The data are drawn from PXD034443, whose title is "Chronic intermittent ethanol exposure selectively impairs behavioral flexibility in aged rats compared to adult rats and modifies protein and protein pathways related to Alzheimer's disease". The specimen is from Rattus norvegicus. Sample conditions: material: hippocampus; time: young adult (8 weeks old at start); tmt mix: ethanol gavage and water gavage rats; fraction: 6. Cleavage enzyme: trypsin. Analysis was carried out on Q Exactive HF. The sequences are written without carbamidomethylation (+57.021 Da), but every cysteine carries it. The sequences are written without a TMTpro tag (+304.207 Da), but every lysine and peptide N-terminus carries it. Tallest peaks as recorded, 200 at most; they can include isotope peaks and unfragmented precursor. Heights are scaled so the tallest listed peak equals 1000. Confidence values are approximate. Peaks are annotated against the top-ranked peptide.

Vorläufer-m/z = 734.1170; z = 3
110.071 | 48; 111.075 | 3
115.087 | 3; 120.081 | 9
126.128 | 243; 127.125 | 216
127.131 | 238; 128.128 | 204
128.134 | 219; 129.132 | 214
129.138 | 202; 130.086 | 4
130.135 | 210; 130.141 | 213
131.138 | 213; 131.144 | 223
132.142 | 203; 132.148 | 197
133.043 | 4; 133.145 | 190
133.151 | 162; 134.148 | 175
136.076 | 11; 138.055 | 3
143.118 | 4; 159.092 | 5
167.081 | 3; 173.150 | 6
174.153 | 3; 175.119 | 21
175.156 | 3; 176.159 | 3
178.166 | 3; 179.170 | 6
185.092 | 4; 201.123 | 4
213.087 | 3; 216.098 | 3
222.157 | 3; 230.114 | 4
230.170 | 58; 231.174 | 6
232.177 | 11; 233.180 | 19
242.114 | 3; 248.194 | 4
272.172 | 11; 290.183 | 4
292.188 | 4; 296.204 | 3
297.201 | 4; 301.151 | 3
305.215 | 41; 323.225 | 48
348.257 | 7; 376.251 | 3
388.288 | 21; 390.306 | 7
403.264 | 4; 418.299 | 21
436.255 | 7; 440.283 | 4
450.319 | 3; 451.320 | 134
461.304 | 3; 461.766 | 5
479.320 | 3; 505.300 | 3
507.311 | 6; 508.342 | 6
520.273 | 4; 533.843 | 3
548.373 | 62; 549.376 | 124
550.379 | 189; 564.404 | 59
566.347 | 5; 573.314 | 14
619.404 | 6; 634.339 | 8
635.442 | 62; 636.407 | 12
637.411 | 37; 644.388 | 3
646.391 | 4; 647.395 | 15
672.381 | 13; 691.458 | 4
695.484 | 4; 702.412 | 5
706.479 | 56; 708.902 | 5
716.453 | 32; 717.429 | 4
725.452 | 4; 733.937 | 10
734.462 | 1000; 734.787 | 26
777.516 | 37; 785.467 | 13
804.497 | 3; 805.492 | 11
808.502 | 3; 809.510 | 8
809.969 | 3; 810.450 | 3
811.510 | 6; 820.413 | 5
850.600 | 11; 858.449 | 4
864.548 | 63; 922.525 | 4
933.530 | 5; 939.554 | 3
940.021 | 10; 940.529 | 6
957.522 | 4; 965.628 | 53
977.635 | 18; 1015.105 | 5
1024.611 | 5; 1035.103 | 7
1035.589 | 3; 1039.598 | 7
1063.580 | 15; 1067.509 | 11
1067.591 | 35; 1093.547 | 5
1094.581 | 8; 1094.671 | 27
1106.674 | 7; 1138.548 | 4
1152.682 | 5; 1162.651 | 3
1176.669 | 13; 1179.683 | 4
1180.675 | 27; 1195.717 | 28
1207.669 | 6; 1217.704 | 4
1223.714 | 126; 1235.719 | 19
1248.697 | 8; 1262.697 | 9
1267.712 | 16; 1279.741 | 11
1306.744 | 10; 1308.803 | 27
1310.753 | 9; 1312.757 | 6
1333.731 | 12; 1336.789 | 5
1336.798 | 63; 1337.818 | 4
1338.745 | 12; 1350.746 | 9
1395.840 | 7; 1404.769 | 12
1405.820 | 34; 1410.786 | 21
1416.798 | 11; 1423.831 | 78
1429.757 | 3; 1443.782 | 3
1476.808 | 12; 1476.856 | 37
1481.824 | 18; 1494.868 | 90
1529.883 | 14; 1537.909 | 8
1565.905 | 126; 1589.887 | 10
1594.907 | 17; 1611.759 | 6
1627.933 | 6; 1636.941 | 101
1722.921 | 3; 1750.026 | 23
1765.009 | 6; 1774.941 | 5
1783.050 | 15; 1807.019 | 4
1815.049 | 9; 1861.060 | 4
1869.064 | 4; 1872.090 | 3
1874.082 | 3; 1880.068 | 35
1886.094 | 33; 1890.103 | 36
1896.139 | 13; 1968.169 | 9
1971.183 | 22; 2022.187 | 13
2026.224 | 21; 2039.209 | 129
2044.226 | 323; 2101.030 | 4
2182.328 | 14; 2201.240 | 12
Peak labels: 451.320 y1; 564.404 y2; 635.442 y3; 706.479 y4; 777.516 y5; 864.548 y6; 977.635 y7; 1106.674 y8; 1235.719 y9; 1350.746 y10; 1783.050 y11; 418.299 b1; 850.600 b2; 965.628 b3; 1094.671 b4; 1223.714 b5; 1336.798 b6; 1423.831 b7; 1494.868 b8; 1565.905 b9; 1636.941 b10; 1750.026 b11; 1217.704 y9-H2O; 1405.820 b7-H2O; 1476.856 b8-H2O; 809.969 b10-H2O^2; 390.306 a1; 1195.717 a5; 1308.803 a6; 1395.840 a7; 1537.909 a9; 230.114 int(SAA); 301.151 int(SAAA); 305.215 tag ion; 126.128 reporter; 127.125 reporter; 127.131 reporter; 128.128 reporter; 128.134 reporter; 129.132 reporter; 129.138 reporter; 130.135 reporter; 130.141 reporter; 131.138 reporter; 131.144 reporter; 132.142 reporter; 132.148 reporter; 133.145 reporter; 133.151 reporter; 134.148 reporter
Leading candidate: LKDEEISAAAIK
Confidence: high, 99%
Modified residues: only the fixed ones | Precursor mass error: -0.2 ppm | Neutral mass: 2199.329 Da | Order taken from the database: none